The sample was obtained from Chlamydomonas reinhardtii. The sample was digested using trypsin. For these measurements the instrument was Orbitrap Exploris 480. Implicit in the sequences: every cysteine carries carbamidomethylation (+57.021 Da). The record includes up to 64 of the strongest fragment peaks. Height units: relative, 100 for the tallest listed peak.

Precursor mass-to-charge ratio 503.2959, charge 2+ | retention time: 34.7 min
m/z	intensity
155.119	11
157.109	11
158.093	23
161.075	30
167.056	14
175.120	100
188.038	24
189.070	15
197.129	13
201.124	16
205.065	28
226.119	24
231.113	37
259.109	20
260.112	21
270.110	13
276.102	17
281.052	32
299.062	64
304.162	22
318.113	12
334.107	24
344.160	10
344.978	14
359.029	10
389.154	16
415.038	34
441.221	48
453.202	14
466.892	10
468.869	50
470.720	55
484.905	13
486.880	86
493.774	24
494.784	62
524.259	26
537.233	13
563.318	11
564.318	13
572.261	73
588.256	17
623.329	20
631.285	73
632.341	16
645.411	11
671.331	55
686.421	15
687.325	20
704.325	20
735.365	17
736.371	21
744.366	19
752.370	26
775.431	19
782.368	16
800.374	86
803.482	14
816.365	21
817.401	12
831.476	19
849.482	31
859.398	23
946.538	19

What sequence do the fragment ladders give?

In neutral form, the 2+ precursor at m/z 503.2959 has a mass of 1004.577 Da.

The y series goes from the C-terminus, and its starting value is water plus a proton (19.018):
y1 175.120: +156.102 = R
y2 304.162: +129.042 = E
y(n) 686.421: +382.259 = unidentified residues
y(n) 849.482: +163.061 = Y
End of the y ladder to MH+: 156.10 = R

The b ladder begins at 1.007 (a proton) and is read from the N-terminus:
b(n) 645.411: +644.404 = unidentified residues
b(n) 831.476: +186.065 = a gap that could be W, or A + D, or E + G
Last b ion to whole peptide (MH+, less water): 156.10 = R

Between the cleavages of b 645.411 and y 686.421, by the precursor mass: 325.24 = unidentified residues
Between the cleavages of b 645.411 and y 304.162, by the precursor mass: 57.02 = G

Putting the steps together: RY[gap 325.24]GER. This is not a full sequence.

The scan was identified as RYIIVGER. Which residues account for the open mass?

IIV weighs 325.237, for the gap of 325.24.
Total: 1004.577 Da calculated, 1004.577 Da from the precursor.

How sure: high, 99%
Fragment matches:
157.109	y1-H2O
158.093	y1-NH3
175.120	y1
304.162	y2
344.160	y3-NH3
494.784	precursor-NH3^2
645.411	b5
686.421	y6
803.482	a7
831.476	b7
849.482	y7